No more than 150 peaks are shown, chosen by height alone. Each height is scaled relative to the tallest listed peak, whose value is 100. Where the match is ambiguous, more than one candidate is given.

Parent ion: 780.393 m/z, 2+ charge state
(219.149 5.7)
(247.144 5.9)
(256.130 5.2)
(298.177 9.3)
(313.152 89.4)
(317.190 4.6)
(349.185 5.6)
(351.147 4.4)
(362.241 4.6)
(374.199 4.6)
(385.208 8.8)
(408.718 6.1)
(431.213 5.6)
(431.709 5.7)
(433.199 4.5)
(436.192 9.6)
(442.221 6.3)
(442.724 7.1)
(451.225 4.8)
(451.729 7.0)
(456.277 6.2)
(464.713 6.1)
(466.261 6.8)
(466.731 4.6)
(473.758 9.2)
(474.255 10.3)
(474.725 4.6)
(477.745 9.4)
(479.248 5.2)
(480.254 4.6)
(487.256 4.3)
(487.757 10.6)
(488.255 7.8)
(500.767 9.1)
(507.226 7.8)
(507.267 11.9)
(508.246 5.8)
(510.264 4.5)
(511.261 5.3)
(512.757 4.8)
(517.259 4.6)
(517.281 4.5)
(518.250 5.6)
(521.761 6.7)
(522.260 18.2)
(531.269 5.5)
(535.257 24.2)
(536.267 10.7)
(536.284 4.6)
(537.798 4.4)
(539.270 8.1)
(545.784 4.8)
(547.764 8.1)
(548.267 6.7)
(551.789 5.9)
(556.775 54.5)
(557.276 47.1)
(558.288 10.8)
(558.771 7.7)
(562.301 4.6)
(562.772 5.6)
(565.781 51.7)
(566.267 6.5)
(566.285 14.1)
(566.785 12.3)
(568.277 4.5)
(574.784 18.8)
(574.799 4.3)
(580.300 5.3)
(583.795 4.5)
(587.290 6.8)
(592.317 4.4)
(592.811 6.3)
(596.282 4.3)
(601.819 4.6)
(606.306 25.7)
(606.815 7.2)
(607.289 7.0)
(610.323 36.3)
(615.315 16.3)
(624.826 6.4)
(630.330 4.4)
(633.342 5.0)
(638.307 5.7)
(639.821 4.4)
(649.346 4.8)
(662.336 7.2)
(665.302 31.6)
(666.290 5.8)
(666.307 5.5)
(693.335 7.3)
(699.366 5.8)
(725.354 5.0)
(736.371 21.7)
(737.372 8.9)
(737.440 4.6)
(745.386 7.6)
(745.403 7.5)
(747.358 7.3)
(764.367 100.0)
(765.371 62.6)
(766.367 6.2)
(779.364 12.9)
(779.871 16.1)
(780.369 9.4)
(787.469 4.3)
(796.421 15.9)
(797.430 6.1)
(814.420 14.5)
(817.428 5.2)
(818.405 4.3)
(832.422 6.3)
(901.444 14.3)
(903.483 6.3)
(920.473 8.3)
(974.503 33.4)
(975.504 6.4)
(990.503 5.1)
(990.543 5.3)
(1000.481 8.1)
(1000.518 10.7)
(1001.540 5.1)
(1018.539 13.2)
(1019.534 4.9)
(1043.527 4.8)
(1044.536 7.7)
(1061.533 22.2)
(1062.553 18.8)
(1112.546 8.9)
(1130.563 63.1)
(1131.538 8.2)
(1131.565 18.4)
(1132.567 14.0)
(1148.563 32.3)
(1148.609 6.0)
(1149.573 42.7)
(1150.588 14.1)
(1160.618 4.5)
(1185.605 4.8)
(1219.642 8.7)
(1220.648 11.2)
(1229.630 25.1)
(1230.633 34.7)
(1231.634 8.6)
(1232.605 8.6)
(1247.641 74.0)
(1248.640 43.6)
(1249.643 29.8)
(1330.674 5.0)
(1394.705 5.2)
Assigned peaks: 764.367 b_8, 313.152 y_2, 1247.641 b_13, 1130.563 b_12-H2O, 765.371 b_8 isotope, 565.781 b_12-H2O++, 1248.640 b_13 isotope, 1149.573 b_12 isotope, 1230.633 b_13-H2O isotope, 974.503 b_10, 1148.563 b_12, 665.302 b_7, 1249.643 b_13 2nd isotope, 1229.630 b_13-H2O, 535.257 PNSHV internal, 1061.533 b_11, 736.371 y_14-NH3++, 574.784 b_12++, 1131.565 b_12-H2O isotope, 522.260 b_11-H2O++, 615.315 b_13-H2O++, 796.421 y_7, 566.285 b_12-H2O++ isotope, 1132.567 b_12-H2O 2nd isotope, 566.785 b_12-H2O++ 2nd isotope, 1220.648 a_13 isotope, 487.757 b_10++, 436.192 PNSH internal, 298.177 PLS internal, 385.208 PLSS internal, 1219.642 a_13, 1231.634 b_13-H2O 2nd isotope, 1131.538 b_12-NH3, 488.255 b_10++ isotope, 566.267 b_12-NH3++, 975.504 b_10 isotope, 797.430 y_7 isotope, 247.144 VF internal, 699.366 y_6, 219.149 VF-CO internal, 431.213 b_9++, 666.307 b_7 isotope, 531.269 b_11++, 1394.705 b_14, 479.248 b_10-NH3++, 256.130 SAP internal, 1330.674 y_12, 1043.527 b_11-H2O, 568.277 y_5-H2O
Assignment: ASAPNSHVPLSSVFF [99%]
Formula: C72H106N18O21 | Backbone bonds with an ion: 9 of 14 | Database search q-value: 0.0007 | Source protein: Eosinophil peroxidase (Epx, P49290) | Residues: 491-505 | Observed mass: 1558.771 Da | Cleavage: one end was not made by the enzyme | Order not fixed by the main ion series: A1-A3, P4-H7

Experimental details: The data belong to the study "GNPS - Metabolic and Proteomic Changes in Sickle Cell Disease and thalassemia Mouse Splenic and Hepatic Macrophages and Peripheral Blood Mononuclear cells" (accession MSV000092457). Taxon: Mus musculus. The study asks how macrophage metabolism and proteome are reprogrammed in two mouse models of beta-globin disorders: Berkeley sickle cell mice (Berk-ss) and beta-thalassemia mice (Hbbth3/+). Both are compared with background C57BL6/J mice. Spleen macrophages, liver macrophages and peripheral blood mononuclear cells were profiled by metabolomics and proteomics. The sample: material: spleen macrophages; health: beta-thalassemia; genotype: Hbbth3/+ (heterozygous beta1/beta2 globin deletion). Digestion: trypsin. Spectra from timsTOF Pro 2.